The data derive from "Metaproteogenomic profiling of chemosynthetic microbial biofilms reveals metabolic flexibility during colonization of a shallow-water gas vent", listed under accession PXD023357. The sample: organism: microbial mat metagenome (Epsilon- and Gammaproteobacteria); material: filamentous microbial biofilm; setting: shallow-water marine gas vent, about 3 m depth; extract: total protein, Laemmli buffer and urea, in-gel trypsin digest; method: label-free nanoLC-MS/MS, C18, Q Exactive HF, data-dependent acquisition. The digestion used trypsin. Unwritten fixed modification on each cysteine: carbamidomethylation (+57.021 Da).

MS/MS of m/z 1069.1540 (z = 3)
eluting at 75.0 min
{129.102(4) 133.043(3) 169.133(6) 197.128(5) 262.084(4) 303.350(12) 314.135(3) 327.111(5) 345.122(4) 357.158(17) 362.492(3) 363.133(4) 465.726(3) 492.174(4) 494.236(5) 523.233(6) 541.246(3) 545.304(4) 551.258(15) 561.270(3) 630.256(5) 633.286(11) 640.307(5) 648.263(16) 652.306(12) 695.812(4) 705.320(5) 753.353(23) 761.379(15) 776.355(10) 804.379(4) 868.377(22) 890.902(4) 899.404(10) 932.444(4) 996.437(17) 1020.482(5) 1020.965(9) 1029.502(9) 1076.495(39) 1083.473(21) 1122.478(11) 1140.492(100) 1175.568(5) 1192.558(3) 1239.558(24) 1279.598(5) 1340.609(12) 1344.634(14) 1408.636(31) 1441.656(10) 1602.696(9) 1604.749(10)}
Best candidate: ASGM[Oxidation]EGVKPGVYSEPVCTTVGSQDTTGAM[Oxidation]TR
Confidence in the match: confident, 99%
Measured neutral mass: 3204.440 Da
Annotated peaks: 133.043 = imm. C(cam), 169.133 = internal-PV-CO, 197.128 = internal-PV, 262.084 = internal-CT, 314.135 = internal-SEP, 345.122 = b4-H2O, 357.158 = internal-PVC, 363.133 = b4, 492.174 = b5, 494.236 = y4, 551.258 = y5, 630.256 = b7-H2O, 633.286 = internal-PGVYSE, 640.307 = b13(2+), 648.263 = b7, 652.306 = y6, 695.812 = b14-H2O(2+), 753.353 = y7, 776.355 = b8, 804.379 = y8-CH4SO, 868.377 = y8, 890.902 = y17-NH3(2+), 899.404 = y17(2+), 932.444 = y9-CH4SO, 996.437 = y9, 1029.502 = b11, 1076.495 = y11-CH4SO, 1083.473 = y10, 1122.478 = y11-H2O, 1140.492 = y11, 1175.568 = y12-CH4SO, 1192.558 = b12, 1239.558 = y12, 1279.598 = b13, 1340.609 = y13, 1344.634 = b14-CH4SO, 1408.636 = b14, 1441.656 = y14, 1604.749 = b16